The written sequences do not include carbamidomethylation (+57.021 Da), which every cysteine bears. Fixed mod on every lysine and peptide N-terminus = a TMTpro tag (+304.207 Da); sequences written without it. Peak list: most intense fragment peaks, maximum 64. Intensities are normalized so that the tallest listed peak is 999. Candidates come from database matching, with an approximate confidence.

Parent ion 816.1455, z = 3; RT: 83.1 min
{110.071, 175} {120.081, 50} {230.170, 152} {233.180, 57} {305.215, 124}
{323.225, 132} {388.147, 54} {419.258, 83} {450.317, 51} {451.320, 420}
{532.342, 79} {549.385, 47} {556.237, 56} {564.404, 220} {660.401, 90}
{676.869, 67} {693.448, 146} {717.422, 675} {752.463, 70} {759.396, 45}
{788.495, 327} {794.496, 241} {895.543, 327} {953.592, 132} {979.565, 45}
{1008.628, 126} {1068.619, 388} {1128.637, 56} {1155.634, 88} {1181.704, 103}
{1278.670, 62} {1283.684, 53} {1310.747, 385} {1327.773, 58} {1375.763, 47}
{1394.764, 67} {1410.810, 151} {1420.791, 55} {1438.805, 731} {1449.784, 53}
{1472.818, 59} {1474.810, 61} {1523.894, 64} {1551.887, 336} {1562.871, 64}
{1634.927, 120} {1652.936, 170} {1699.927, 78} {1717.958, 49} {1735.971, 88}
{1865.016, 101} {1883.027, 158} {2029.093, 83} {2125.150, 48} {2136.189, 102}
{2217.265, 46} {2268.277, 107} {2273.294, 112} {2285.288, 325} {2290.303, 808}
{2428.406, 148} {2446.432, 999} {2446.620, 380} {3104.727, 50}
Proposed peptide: TKDDLEQLTTEIK 99%
Mods: only the fixed ones
Chemical formula: C89[13C]21H187N19[15N]6O35
Bonds covered: 10 of 12
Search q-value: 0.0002
Stretches of unproven order: T1-D3
Fragment matches: y1 at 451.320; y2 at 564.404; y3 at 693.448; y4 at 794.496; y5 at 895.543; y6 at 1008.628; b3 at 953.592; b4 at 1068.619; b5 at 1181.704; b6 at 1310.747; b7 at 1438.805; b8 at 1551.887; b9 at 1652.936; b11 at 1883.027; b7-H2O at 1420.791; b9-H2O at 1634.927; b10-H2O at 1735.971; b11-H2O at 1865.016; a7 at 1410.810; a8 at 1523.894; precursor at 2446.432; tag ion at 305.215

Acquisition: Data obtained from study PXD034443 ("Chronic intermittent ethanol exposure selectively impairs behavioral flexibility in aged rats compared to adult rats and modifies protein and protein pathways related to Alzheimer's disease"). Sample source (organism): Rattus norvegicus. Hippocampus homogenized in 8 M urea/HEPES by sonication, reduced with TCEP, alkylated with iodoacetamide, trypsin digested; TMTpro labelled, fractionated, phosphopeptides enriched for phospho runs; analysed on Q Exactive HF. Recorded for this sample: material: hippocampus; time: young adult (8 weeks old at start); tmt mix: ethanol gavage and water gavage rats; fraction: 1. For digestion, trypsin was used. Measurements were performed with Q Exactive HF as the instrument.